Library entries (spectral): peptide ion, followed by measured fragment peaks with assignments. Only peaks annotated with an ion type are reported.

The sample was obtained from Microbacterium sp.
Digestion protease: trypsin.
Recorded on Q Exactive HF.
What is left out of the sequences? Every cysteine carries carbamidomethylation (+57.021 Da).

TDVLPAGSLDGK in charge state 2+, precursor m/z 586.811
(84.08,12) immonium K-NH3,(86.10,98) immonium L/I,(129.07,15) AG internal,(129.10,12) y1-H2O+,(141.10,15) PA-CO internal,
(169.10,43) PA internal,(185.16,38) VL-CO internal,(187.11,10) y2-NH3+,(189.09,87) a2+,(204.13,89) y2+,
(213.16,34) VL internal,(215.10,14) DV internal,(217.08,632) b2+,(226.12,29) PAG internal,(288.15,116) a3+,
(298.14,12) b3-H2O+,(313.15,40) PAGS internal,(316.15,822) b3+,(319.16,71) y3+,(372.70,23) y8++,
(373.17,15) GSLD internal,(401.24,33) a4+,(429.23,38) b4+,(432.25,38) y4+,(519.27,14) y5+,
(541.26,140) PAGSLD internal,(576.30,121) y6+,(647.34,80) y7+,(654.35,15) b7+,(726.38,88) y8-H2O+,
(744.39,999) y8+,(857.47,162) y9+,(956.54,54) y10+
Probability correct: 99%

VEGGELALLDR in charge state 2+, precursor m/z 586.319
(86.10,999) immonium L/I,(88.04,52) immonium D,(102.06,360) immonium E,(175.12,604) y1+,(187.07,68) EG internal,
(201.12,951) a2+,(229.12,520) b2+,(244.09,61) EGG internal,(403.23,81) y3+,(516.31,244) y4+,
(700.43,202) y6+,(886.50,76) y8+,(943.52,867) y9+,(1072.56,210) y10+
Probability correct: 98%